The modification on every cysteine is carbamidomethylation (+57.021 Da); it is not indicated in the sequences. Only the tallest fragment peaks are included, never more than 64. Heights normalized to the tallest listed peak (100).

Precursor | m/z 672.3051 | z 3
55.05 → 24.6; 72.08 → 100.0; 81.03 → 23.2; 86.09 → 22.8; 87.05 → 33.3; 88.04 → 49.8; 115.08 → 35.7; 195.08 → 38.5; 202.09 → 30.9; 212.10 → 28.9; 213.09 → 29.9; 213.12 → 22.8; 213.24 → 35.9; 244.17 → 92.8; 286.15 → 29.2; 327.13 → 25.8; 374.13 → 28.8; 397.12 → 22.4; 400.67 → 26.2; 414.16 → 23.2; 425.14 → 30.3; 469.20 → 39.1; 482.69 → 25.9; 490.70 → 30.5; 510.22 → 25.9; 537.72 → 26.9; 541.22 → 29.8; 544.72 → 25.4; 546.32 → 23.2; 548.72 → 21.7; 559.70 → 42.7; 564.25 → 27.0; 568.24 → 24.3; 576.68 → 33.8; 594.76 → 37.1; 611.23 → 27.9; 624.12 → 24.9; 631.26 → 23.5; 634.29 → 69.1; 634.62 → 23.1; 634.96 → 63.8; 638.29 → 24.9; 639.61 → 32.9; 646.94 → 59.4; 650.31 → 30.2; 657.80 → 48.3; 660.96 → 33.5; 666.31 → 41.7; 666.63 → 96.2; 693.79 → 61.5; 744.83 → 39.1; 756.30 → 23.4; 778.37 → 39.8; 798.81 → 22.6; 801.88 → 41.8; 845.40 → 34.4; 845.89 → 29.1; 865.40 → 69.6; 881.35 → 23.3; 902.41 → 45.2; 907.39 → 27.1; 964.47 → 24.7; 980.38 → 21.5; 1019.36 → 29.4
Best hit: NPDSLSSQEAVSYQDQPK and a sodium ion in place of a proton (+21.982 Da), position not fixed by the fragments
ID confidence: 0.90
Protein match: High potential iron-sulfur proteins family profile domain-containing protein (HFX_6278, I3RAZ0)
Location: 66-83
Neutral mass: 2013.893 Da
Assigned peaks:
72.08	immonium V
86.09	immonium L/I
87.05	a1+
88.04	immonium D
195.08	b2-NH3+
212.10	b2+
244.17	y2+
327.13	b3+
414.16	b4+
510.22	b5-NH3+
657.80	y11++
666.31	p-H2O+++
666.63	p-NH3+++
744.83	y13++
778.37	y6+
865.40	y7+
902.41	y16++
964.47	y8+
980.38	b9+

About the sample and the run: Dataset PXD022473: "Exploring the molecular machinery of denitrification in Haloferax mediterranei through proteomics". Sample organism: Haloferax mediterranei ATCC 33500. Recorded for this sample: strain: R-4 (ATCC 33500); material: membrane fraction (detergent micelles); genotype: wild type; treatment: anaerobic with 50 mM nitrate (denitrifying); time: 6 days anaerobic incubation; medium: 20% salt water with 0.5% yeast extract; extract: Triton X-100 solubilised membrane proteins; method: reversed-phase peptide LC, positive ESI QTOF, Auto MS/MS. The digest was prepared with trypsin. Method used for fragmentation: CID.